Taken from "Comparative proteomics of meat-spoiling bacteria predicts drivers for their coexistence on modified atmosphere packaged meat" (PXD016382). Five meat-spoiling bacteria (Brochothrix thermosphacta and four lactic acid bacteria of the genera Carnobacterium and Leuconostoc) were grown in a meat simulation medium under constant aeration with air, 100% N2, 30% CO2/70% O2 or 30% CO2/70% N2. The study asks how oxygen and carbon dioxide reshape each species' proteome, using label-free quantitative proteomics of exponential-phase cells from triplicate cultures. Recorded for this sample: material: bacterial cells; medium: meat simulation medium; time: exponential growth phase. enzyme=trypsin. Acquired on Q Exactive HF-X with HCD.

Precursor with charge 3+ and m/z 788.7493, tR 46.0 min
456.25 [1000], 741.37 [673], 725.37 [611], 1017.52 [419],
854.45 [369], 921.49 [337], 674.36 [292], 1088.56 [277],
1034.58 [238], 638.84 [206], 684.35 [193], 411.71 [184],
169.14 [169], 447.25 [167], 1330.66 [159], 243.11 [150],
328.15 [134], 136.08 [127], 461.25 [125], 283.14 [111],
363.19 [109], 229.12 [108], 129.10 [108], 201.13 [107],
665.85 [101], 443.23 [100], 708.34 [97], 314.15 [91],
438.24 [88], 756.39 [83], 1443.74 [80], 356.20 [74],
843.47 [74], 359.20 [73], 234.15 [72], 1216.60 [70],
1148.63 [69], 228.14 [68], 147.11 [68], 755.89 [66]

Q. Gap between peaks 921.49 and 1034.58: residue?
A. The residue matching the gap of 113.09 is leucine or isoleucine (L/I), residue mass 113.08.

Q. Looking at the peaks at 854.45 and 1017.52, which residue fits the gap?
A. They sit 163.07 apart, and that matches tyrosine (Y) (residue mass 163.06).

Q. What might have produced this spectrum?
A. KANEPANPVINQAYIGPMPPDK 0.99

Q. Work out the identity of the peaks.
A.
129.10	y1-H2O
136.08	imm. Y
147.11	y1
228.14	internal IN
243.11	internal NQ
283.14	internal PAN
314.15	internal NQA
356.20	internal INQ
359.20	y3
363.19	b7²⁺
411.71	b8²⁺
438.24	y4-H2O
443.23	b4
456.25	y4
461.25	b9²⁺
638.84	b12²⁺
665.85	b13-NH3²⁺
674.36	b13²⁺
684.35	y6
708.34	b7-NH3
725.37	b7
741.37	y7
755.89	b14²⁺
756.39	b14²⁺+i
854.45	y8
921.49	b9
1017.52	y9
1034.58	b10
1088.56	y10
1148.63	b11
1330.66	y12
1443.74	y13

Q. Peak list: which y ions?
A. y1, y3, y4, y6, y7, y8, y9, y10, y12 and y13.

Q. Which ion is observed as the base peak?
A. The peak at m/z 456.25 comes from y4, that is, the last 4 residues (PPDK), charge 1+.

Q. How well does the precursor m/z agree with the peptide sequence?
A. Theoretical m/z 788.7387; mass error +13.4 ppm.

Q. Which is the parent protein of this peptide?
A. Phospholipid-binding protein (C122C_1042, A0A9Q3XT96, Leuconostoc gasicomitatum), residues 101 to 122.